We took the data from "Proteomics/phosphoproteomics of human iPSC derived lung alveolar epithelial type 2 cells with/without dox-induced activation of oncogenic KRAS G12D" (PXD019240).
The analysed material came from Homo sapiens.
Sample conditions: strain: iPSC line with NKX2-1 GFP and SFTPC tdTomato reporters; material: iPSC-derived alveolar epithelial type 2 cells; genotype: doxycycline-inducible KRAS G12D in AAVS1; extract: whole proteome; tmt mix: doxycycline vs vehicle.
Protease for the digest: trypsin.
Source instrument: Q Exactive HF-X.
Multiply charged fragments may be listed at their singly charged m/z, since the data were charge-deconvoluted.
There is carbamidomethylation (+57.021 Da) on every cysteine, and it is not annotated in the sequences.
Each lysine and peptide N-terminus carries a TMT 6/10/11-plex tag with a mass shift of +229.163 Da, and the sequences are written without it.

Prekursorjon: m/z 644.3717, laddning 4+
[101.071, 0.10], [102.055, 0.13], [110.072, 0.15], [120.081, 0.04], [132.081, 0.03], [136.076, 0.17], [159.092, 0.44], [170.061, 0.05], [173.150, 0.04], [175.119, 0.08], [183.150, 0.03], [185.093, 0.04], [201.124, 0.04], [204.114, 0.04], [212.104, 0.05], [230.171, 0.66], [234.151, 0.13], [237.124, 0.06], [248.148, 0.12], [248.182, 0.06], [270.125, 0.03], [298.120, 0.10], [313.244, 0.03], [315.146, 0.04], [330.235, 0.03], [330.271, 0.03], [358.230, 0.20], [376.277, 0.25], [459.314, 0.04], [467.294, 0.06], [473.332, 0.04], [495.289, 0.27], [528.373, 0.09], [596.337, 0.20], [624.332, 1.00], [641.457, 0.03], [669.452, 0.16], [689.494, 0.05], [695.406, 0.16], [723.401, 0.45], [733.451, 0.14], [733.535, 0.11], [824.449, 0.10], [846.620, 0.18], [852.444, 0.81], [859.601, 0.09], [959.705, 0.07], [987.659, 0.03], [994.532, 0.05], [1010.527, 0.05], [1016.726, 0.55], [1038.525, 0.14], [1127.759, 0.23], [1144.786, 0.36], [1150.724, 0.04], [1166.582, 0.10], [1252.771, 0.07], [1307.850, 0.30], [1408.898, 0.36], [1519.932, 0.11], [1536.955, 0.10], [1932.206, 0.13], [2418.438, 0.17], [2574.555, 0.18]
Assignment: QHEVEWQTYQGILKK
Certainty: 0.99
Other possibilities: -
Calculated monoisotopic mass: 2573.4574 Da
Precursor mass error: +0.1 ppm
Bonds covered: 14 of 14
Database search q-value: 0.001
From protein: Transmembrane protein 62 (TMEM62, Q0P6H9)
Residues: 113-127
Observed mass: 2573.458 Da
Peak annotations: 101.071 -> Imm-Q, 102.055 -> Imm-E, 110.072 -> Imm-H, 136.076 -> Imm-Y, 159.092 -> Imm-W, 230.171 -> whole tag, 248.148 -> b2 2+, 315.146 -> internal WQ, 330.235 -> a1, 358.230 -> b1, 376.277 -> y1, 467.294 -> a2, 495.289 -> b2, 596.337 -> a3, 624.332 -> b3, 641.457 -> internal GILK, 695.406 -> a4, 723.401 -> b4, 733.535 -> y2, 824.449 -> a5, 846.620 -> y3, 852.444 -> b5, 959.705 -> y4, 1010.527 -> a6, 1016.726 -> y5, 1038.525 -> b6, 1127.759 -> y6-NH3, 1144.786 -> y6, 1166.582 -> b7, 1307.850 -> y7, 1408.898 -> y8, 1519.932 -> y9-NH3, 1536.955 -> y9